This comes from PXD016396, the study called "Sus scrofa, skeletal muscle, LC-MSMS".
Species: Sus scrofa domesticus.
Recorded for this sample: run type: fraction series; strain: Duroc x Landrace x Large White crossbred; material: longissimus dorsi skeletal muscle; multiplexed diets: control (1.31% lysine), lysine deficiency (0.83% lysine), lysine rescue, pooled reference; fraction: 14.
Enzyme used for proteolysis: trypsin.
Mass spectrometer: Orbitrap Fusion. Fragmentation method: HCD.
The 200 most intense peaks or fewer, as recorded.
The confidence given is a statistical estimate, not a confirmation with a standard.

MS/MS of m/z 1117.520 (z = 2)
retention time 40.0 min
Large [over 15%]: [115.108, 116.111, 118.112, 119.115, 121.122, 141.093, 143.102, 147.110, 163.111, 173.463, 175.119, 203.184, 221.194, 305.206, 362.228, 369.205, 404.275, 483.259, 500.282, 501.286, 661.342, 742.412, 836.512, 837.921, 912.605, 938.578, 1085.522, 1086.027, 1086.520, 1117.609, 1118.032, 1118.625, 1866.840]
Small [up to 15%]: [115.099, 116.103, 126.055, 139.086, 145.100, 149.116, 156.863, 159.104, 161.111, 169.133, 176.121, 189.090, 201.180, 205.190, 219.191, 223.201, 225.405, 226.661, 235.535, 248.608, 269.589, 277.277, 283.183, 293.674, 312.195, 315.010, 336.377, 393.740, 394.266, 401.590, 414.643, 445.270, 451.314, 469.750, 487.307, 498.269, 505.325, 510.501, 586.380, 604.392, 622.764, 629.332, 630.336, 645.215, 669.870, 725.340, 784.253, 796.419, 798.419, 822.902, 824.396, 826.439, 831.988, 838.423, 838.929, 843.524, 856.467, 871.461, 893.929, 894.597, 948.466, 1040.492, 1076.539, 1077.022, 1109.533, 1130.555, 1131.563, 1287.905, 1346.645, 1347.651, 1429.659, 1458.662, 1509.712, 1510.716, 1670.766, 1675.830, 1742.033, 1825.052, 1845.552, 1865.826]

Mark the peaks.
y1 +R = 175.119, y4 +PVE = 500.282, y5 +E = 629.332, y6 +I = 742.412, y7 +E = 871.461, y10 +STA = 1130.555, y12 +SE = 1346.645, y13 +Y = 1509.712, b1 +[iTRAQ8plex]-G = 362.228, b4 +M[Oxidation]SE = 725.340, y4-NH3 = 483.259, b2-CH4SO = 445.270, b4-CH4SO = 661.342, b7-CH4SO = 1040.492, b13-CH4SO = 1670.766, p-CH4SO(2+) = 1085.522, reporter = 115.108, reporter = 116.103, reporter = 116.111, reporter = 118.112, reporter = 119.115, reporter = 121.122, y1 iso1 = 176.121, y4 iso1 = 501.286, y5 iso1 = 630.336, p-CH4SO(2+) iso1 = 1086.027, p-CH4SO(2+) iso2 = 1086.520, y10 iso1 = 1131.563, y12 iso1 = 1347.651, y13 iso1 = 1510.716

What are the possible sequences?
[iTRAQ8plex]-GM[Oxidation]SEYSESTAEIEPVER, 99%

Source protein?
Titin (A0A480SN35), residues 24199 to 24215; number of other genes with the same peptide: 18.

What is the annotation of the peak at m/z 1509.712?
The signal at m/z 1509.712 corresponds to y13, namely the last 13 residues (YSESTAEIEPVER), charge 1+.